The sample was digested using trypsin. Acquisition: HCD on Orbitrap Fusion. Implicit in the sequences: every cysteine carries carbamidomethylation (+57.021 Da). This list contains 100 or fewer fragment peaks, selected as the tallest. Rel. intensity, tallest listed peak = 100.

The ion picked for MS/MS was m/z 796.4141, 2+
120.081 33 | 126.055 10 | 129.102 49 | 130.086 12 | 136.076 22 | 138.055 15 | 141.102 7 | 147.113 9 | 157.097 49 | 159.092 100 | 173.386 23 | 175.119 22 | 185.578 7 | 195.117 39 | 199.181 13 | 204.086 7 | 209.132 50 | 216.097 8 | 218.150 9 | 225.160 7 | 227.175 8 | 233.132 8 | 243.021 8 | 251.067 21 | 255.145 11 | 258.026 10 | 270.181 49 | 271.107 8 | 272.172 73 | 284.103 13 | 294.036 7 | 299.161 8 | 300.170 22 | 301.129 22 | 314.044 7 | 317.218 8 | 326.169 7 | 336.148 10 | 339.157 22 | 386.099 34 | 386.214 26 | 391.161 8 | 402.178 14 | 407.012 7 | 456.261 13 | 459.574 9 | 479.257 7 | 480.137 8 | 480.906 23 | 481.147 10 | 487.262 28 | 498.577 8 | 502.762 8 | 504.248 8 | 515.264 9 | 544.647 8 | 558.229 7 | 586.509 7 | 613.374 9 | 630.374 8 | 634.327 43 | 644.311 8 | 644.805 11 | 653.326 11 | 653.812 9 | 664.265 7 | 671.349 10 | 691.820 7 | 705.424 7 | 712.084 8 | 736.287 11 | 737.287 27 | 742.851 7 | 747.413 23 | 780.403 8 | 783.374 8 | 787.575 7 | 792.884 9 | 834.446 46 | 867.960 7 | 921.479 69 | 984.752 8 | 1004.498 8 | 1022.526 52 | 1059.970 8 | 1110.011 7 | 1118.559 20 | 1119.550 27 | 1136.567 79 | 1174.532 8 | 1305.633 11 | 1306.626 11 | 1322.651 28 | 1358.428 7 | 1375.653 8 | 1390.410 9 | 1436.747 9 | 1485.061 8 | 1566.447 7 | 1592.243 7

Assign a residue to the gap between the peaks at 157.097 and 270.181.
The interval measures 113.084 and matches leucine or isoleucine (L/I), residue mass 113.084.

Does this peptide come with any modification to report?
Yes. Present: carbamylation on the N-terminus.

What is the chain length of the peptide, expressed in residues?
Peptide length = 13 residues.

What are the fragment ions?
y1 (175.119) | y2 (272.172) | y3 (386.214) | y4 (487.262) | y5 (634.327) | y6 (747.413) | y7 (834.446) | y8 (921.479) | y9 (1022.526) | y10 (1136.567) | y11 (1322.651) | b1 (157.097) | b2 (270.181) | b3 (456.261) | b5 (671.349) | y2-17 (255.145) | y9-18^2+ (502.762) | y10-18 (1118.559) | y10-17 (1119.550) | y11-17 (1305.633) | a1 (129.102) | internal-NT (216.097) | internal-LW (300.170) | internal-WN (301.129) | internal-WNT (402.178) | internal-LWNT (515.264) | Imm-F (120.081) | Imm-W (159.092) | y11-17 isotope (1306.626)

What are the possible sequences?
[+43.0058]-LLWNTSSLFTNPR (90%)

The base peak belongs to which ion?
That's Imm-W at m/z 159.092, in other words the immonium ion of tryptophan.

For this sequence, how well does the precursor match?
Computed m/z 796.4150, giving -1.1 ppm error.

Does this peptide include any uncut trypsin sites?
None.

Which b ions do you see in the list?
b1, b2, b3 and b5.